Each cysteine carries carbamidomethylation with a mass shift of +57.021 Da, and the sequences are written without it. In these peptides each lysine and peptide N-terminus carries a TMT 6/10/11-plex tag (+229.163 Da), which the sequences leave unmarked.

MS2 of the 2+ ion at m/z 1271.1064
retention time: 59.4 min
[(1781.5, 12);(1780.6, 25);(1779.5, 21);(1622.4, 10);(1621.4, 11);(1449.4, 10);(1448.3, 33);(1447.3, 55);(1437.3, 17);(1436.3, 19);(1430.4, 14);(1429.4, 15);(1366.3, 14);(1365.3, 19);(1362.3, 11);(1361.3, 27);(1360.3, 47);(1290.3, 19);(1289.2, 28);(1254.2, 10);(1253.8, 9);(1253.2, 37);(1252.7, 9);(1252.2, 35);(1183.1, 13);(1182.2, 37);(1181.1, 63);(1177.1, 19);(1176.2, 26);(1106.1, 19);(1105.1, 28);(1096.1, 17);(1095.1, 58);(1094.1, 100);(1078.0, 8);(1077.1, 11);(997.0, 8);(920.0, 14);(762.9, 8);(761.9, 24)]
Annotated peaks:
997.0: y(8)
1094.1: y(9) +P
1181.1: y(10) +S
1252.2: y(11) +A
1365.3: y(12) +L
1436.3: y(13) +A
1621.4: y(15) +GQ
1779.5: y(17) +GT
761.9: b(6)
920.0: b(8) +GT
1105.1: b(10) +GQ
1176.2: b(11) +A
1289.2: b(12) +L
1360.3: b(13) +A
1447.3: b(14) +S
1429.4: b(14)-H2O
1077.1: y(9)-NH3 or a(10)
762.9: b(6) iso1
1095.1: y(9) iso1
1106.1: b(10) iso1
1177.1: b(11) iso1
1182.2: y(10) iso1
1290.3: b(12) iso1
1361.3: b(13) iso1
1366.3: y(12) iso1
1437.3: y(13) iso1
1448.3: b(14) iso1
1622.4: y(15) iso1
1780.6: y(17) iso1
Likeliest peptide: TSAGSEGTGQALASPGSCLEEFR (prob. 90%)
Modified residues: only the fixed ones; Mass error: -1.3 ppm; Intensity explained: 84%; Bonds covered: 8 of 22; From protein: Collagen alpha-3(IV) chain (COL4A3, Q01955); Location: 1587-1609; Organism: Homo sapiens; Observed mass: 2540.198 Da; Stretches of unproven order: T1-E6, G7-T8, G9-Q10, G16-R23

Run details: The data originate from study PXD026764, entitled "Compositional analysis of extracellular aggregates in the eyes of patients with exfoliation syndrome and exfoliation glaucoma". Sample organism: Homo sapiens. Sample conditions: material: lens capsule; fraction: 21% acetonitrile elution step. The proteins had been digested by trypsin. MS2 spectra: CID, acquired on Orbitrap Fusion. Low-resolution MS/MS; allow 0.5 m/z on fragment masses.